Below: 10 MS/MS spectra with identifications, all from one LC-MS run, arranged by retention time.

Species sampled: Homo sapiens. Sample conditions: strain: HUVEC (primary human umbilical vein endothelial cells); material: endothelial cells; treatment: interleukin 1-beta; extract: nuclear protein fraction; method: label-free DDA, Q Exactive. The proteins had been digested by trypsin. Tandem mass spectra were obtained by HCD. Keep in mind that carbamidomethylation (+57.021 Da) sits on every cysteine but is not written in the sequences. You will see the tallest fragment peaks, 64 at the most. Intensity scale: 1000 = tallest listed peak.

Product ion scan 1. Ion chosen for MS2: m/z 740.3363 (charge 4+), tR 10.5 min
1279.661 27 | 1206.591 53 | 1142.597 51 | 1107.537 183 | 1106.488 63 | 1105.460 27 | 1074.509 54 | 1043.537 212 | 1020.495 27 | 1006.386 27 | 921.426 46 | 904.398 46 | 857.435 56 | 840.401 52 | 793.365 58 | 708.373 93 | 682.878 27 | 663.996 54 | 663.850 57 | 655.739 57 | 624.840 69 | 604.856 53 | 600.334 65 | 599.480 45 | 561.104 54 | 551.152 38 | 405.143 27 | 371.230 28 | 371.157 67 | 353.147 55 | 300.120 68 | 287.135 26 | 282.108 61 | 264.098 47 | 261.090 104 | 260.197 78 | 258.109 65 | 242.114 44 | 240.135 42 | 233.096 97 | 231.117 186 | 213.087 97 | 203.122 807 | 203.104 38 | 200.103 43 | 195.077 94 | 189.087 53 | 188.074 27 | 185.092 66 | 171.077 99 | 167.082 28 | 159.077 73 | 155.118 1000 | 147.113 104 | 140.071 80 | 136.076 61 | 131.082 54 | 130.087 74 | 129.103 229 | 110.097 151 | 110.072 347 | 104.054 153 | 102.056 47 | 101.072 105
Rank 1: VMETSAQSSGDHQEQHVSVQEM(ox)QELK (very likely, 90%)
Ion assignments: 147.113 y1, 260.197 y2, 793.365 y6, 921.426 y7, 1020.495 y8, 1107.537 y9, 1206.591 y10, 1106.488 y19²⁺, 231.117 b2, 129.103 y1-H2O, 130.087 y1-NH3, 371.230 y3-H2O, 600.334 y5-CH4SO, 857.435 y7-CH4SO, 904.398 y7-NH3, 1142.597 y10-CH4SO, 1279.661 y11-CH4SO, 203.122 a2, 287.135 SAQ internal, 405.143 QEM(ox) internal, 101.072 imm(Q), 102.056 imm(E), 104.054 imm(M), 110.072 imm(H)

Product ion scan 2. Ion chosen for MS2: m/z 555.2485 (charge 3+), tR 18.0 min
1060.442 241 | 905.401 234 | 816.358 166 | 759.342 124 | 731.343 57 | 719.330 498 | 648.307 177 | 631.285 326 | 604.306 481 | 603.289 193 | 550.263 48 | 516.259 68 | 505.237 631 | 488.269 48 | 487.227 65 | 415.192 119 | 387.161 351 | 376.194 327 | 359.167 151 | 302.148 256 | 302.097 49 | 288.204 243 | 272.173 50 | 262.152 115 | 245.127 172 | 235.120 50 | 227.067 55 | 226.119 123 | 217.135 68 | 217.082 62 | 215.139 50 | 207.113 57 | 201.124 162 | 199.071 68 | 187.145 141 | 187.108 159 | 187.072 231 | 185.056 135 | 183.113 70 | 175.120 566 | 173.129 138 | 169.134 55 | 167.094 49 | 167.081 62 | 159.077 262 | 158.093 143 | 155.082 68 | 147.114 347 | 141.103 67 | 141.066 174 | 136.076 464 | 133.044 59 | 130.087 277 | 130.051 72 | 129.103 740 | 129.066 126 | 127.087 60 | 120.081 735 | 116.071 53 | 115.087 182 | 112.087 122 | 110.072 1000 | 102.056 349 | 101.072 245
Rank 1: DDRPFQGEDVENSR (near certain, 99%)
Ion assignments: 175.120 y1, 262.152 y2, 376.194 y3, 505.237 y4, 604.306 y5, 719.330 y6, 905.401 y8, 387.161 b3, 631.285 b5, 759.342 b6, 816.358 b7, 1060.442 b9, 158.093 y1-NH3, 245.127 y2-NH3, 487.227 y4-H2O, 359.167 a3, 603.289 a5, 731.343 a6, 159.077 GE-CO internal, 187.072 GE internal, 302.097 GED internal, 516.259 DRPF internal, 101.072 imm(Q), 102.056 imm(E), 112.087 imm(R-NH3), 120.081 imm(F)

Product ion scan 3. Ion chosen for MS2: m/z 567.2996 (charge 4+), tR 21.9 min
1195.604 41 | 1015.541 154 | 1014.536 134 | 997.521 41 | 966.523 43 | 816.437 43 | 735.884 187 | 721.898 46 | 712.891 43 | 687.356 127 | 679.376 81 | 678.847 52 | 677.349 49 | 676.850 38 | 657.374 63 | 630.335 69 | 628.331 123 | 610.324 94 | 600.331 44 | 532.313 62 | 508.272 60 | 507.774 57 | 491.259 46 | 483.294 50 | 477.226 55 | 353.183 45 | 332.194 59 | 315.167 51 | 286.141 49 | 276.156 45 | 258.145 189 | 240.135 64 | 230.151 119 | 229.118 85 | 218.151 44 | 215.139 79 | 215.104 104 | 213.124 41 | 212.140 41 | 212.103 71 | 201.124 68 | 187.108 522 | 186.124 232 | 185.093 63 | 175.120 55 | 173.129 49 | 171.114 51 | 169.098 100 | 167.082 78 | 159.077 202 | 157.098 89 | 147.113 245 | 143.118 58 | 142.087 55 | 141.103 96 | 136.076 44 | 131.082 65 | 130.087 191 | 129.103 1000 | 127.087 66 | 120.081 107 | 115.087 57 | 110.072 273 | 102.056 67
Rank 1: DVTKPSPAPNTDRPISLSNEK (very likely, 90%)
Ion assignments: 147.113 y1, 276.156 y2, 677.349 y6, 630.335 y11²⁺, 687.356 y12²⁺, 735.884 y13²⁺, 215.104 b2, 628.331 b6, 129.103 y1-H2O, 130.087 y1-NH3, 258.145 y2-H2O, 678.847 y12-NH3²⁺, 610.324 b6-H2O, 187.108 a2, 315.167 LSN internal, 353.183 PSPA internal, 102.056 imm(E)

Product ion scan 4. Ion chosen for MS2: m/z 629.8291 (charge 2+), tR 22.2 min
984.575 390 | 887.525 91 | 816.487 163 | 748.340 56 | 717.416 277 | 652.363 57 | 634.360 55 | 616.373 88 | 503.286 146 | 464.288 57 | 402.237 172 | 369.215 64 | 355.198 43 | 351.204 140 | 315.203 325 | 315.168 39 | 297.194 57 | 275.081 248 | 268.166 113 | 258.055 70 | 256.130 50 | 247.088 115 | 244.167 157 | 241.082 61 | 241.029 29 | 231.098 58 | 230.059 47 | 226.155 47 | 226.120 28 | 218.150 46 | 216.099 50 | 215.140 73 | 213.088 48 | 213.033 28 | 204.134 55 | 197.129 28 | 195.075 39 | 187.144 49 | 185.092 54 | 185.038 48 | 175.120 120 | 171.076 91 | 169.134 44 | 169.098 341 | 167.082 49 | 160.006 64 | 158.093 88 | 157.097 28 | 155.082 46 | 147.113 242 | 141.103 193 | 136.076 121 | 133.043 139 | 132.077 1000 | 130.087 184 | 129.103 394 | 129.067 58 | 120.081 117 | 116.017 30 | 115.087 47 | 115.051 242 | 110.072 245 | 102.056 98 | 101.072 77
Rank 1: NCPAVTLTSPAK (near certain, 99%)
Ion assignments: 147.113 y1, 218.150 y2, 315.203 y3, 402.237 y4, 503.286 y5, 616.373 y6, 717.416 y7, 816.487 y8, 887.525 y9, 984.575 y10, 275.081 b2, 129.103 y1-H2O, 130.087 y1-NH3, 297.194 y3-H2O, 258.055 b2-NH3, 247.088 a2, 256.130 SPA internal, 268.166 PAV internal, 369.215 PAVT internal, 133.043 imm(C(cam))

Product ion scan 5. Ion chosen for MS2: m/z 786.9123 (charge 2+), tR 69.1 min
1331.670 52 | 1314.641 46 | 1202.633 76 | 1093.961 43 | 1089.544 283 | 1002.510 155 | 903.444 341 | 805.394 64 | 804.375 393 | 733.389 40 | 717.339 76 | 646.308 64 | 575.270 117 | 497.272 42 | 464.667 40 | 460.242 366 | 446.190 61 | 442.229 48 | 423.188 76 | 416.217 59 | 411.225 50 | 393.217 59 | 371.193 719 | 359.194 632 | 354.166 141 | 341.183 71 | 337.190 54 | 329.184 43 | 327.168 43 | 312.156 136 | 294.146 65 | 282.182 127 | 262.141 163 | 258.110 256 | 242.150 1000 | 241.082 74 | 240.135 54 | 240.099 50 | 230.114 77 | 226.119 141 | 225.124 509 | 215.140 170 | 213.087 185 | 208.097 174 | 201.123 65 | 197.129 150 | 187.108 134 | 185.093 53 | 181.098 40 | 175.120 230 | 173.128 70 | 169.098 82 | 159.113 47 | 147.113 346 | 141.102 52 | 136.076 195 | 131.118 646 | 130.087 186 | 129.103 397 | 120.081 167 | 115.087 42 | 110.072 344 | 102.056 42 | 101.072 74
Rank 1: LQEISVVSAADTPDK (near certain, 99%)
Ion assignments: 147.113 y1, 262.141 y2, 359.194 y3, 460.242 y4, 575.270 y5, 646.308 y6, 717.339 y7, 804.375 y8, 903.444 y9, 1002.510 y10, 1089.544 y11, 1202.633 y12, 1331.670 y13, 242.150 b2, 371.193 b3, 129.103 y1-H2O, 130.087 y1-NH3, 341.183 y3-H2O, 442.229 y4-H2O, 1314.641 y13-NH3, 225.124 b2-NH3, 354.166 b3-NH3, 159.113 SV-CO internal, 169.098 SV-H2O internal, 173.128 IS-CO internal, 185.093 PD-CO internal, 187.108 SV internal, 201.123 IS internal, 213.087 PD internal, 230.114 SAA internal, 240.099 QE-H2O internal, 258.110 QE internal, 329.184 VSAA internal, 101.072 imm(Q), 102.056 imm(E)

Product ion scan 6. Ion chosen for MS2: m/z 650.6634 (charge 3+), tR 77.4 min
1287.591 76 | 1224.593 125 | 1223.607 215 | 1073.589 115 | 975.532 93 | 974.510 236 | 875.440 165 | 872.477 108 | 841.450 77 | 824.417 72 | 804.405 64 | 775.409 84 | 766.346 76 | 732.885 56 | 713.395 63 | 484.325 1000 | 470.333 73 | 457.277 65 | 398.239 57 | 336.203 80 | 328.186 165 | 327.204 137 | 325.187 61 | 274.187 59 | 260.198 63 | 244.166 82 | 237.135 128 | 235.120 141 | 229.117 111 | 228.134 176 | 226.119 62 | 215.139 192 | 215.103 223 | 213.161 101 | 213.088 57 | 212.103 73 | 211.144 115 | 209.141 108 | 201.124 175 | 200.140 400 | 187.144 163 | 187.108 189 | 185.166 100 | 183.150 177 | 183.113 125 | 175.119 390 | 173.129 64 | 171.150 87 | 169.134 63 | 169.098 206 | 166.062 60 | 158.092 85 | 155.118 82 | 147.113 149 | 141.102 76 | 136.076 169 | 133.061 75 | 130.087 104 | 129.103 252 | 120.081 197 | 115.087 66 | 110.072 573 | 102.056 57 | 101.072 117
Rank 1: VDLVVHPSM(ox)DQNDPLVR (near certain, 99%)
Ion assignments: 175.119 y1, 274.187 y2, 484.325 y4, 713.395 y6, 841.450 y7, 1287.591 y11, 215.103 b2, 328.186 b3, 158.092 y1-NH3, 824.417 y7-NH3, 1223.607 y11-CH4SO, 187.108 a2, 336.203 VVH internal, 101.072 imm(Q), 110.072 imm(H)

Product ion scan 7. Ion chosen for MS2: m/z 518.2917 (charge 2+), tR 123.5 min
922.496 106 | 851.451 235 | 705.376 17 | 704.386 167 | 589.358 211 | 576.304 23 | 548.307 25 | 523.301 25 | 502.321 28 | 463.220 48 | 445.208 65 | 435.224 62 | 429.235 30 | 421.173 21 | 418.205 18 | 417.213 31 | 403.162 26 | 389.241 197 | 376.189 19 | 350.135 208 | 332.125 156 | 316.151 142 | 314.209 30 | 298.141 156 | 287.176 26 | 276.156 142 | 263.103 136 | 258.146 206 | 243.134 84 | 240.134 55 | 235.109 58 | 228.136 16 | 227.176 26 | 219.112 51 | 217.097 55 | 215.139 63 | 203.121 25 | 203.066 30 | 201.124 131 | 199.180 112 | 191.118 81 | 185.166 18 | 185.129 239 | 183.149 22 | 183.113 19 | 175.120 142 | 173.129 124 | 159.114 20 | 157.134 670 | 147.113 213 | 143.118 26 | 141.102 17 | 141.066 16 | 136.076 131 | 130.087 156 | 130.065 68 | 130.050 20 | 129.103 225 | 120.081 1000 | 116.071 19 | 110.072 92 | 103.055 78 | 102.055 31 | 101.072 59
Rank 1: LAFN(deam)SLLEK (near certain, 99%)
Ion assignments: 147.113 y1, 276.156 y2, 389.241 y3, 502.321 y4, 589.358 y5, 704.386 y6, 851.451 y7, 922.496 y8, 185.129 b2, 129.103 y1-H2O, 130.087 y1-NH3, 258.146 y2-H2O, 157.134 a2, 173.129 SL-CO internal, 183.113 SL-H2O internal, 191.118 AF-CO internal, 199.180 LL-CO internal, 201.124 SL internal, 203.066 N(deam)S internal, 215.139 LE-CO internal, 219.112 AF internal, 227.176 LL internal, 235.109 FN(deam)-CO internal, 243.134 LE internal, 263.103 FN(deam) internal, 298.141 N(deam)SL-H2O internal, 314.209 SLL internal, 316.151 N(deam)SL internal, 332.125 FN(deam)S-H2O internal, 350.135 FN(deam)S internal, 421.173 AFN(deam)S internal, 429.235 N(deam)SLL internal, 463.220 FN(deam)SL internal, 102.055 imm(E), 120.081 imm(F)

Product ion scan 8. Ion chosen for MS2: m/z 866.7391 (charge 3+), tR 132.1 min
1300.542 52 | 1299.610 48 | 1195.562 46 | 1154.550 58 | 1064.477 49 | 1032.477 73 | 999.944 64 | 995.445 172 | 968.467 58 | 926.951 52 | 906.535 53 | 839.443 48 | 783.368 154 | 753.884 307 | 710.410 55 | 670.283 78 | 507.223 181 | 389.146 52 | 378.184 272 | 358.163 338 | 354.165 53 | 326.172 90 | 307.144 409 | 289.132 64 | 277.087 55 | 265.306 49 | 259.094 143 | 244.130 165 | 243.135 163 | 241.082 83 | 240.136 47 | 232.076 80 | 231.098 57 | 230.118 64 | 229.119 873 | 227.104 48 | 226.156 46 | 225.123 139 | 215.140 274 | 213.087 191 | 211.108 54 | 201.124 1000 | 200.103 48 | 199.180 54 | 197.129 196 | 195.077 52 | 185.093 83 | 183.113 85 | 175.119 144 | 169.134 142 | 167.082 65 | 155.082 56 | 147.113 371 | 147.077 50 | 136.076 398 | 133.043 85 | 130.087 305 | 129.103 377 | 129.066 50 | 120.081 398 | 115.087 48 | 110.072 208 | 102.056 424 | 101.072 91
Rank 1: VEELEM(ox)TEDIRLEPDLYEACK (near certain, 99%)
Ion assignments: 147.113 y1, 307.144 y2, 378.184 y3, 507.223 y4, 670.283 y5, 783.368 y6, 995.445 y8, 753.884 y12²⁺, 999.944 y16²⁺, 1064.477 y17²⁺, 229.119 b2, 358.163 b3, 129.103 y1-H2O, 130.087 y1-NH3, 289.132 y2-H2O, 1032.477 y17-CH4SO²⁺, 211.108 b2-H2O, 201.124 a2, 185.093 PD-CO internal, 213.087 PD internal, 215.140 EL-CO internal, 225.123 EL-H2O internal, 227.104 EP internal, 231.098 TE internal, 232.076 AC internal, 241.082 EE-H2O internal, 243.135 EL internal, 259.094 EE internal, 277.087 EM(ox) internal, 326.172 PDL internal, 102.056 imm(E), 133.043 imm(C(cam)), 136.076 imm(Y)

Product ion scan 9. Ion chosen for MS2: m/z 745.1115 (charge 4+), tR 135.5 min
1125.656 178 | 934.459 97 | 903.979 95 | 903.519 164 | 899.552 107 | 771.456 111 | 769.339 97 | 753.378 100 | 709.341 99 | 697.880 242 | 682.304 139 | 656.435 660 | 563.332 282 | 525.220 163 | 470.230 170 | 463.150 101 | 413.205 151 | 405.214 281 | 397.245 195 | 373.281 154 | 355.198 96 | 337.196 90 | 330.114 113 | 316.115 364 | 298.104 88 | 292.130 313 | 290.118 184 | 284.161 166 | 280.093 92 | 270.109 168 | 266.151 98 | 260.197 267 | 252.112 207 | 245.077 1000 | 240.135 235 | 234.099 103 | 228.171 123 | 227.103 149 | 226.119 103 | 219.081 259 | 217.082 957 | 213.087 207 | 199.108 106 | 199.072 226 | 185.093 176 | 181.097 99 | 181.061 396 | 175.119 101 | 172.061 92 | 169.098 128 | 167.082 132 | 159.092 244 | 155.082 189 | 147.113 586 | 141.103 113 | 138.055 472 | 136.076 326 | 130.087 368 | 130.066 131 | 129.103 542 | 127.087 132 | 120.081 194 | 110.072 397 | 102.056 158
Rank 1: DEAM(ox)AIGGHWSPSLDGPDPEKDPSVLIK (very likely, 90%)
Ion assignments: 147.113 y1, 260.197 y2, 373.281 y3, 656.435 y6, 771.456 y7, 899.552 y8, 1125.656 y10, 563.332 y10²⁺, 697.880 y13²⁺, 903.979 y17²⁺, 245.077 b2, 316.115 b3, 463.150 b4, 129.103 y1-H2O, 130.087 y1-NH3, 298.104 b3-H2O, 217.082 a2, 127.087 GP-CO internal, 155.082 GP internal, 167.082 SP-H2O internal, 185.093 SP internal, 199.108 PE-CO internal, 213.087 PD internal, 219.081 AM(ox) internal, 227.103 PE internal, 252.112 GGH internal, 266.151 PSV-H2O internal, 270.109 DGP internal, 284.161 PSV internal, 290.118 AM(ox)A internal, 355.198 PEK internal, 397.245 PSVL internal, 413.205 PSLD internal, 682.304 PDPEKD internal, 102.056 imm(E), 110.072 imm(H), 159.092 imm(W)

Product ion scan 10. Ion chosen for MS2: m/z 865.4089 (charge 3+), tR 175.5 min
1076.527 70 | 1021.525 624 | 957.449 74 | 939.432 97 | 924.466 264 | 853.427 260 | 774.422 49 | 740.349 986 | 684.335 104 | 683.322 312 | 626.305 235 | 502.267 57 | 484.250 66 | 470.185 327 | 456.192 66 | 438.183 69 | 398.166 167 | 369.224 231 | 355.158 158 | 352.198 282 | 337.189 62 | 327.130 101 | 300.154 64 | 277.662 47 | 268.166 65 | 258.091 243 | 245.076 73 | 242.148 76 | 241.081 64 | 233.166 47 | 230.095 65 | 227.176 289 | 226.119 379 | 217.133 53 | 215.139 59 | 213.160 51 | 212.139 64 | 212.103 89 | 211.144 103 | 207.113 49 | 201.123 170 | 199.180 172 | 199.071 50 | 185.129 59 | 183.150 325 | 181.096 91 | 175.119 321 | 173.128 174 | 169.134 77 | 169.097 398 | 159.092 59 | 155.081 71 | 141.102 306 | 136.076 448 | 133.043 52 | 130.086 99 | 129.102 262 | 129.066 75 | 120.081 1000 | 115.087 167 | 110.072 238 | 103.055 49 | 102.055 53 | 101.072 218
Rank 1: PLGSFPCPTPQEDFPALGGPCPPR (near certain, 99%)
Ion assignments: 175.119 y1, 369.224 y3, 626.305 y5, 683.322 y6, 740.349 y7, 853.427 y8, 924.466 y9, 1021.525 y10, 211.144 b2, 268.166 b3, 502.267 b5, 957.449 b9, 352.198 y3-NH3, 337.189 b4-H2O, 484.250 b5-H2O, 939.432 b9-H2O, 183.150 a2, 141.102 PA-CO internal, 155.081 GP internal, 169.097 PA internal, 185.129 AL internal, 212.103 GGP internal, 226.119 PQ internal, 230.095 PC-CO internal, 242.148 ALG internal, 245.076 ED internal, 258.091 PC internal, 355.158 PQE internal, 456.192 PCPT internal, 470.185 PQED internal, 101.072 imm(Q), 102.055 imm(E), 120.081 imm(F), 133.043 imm(C(cam))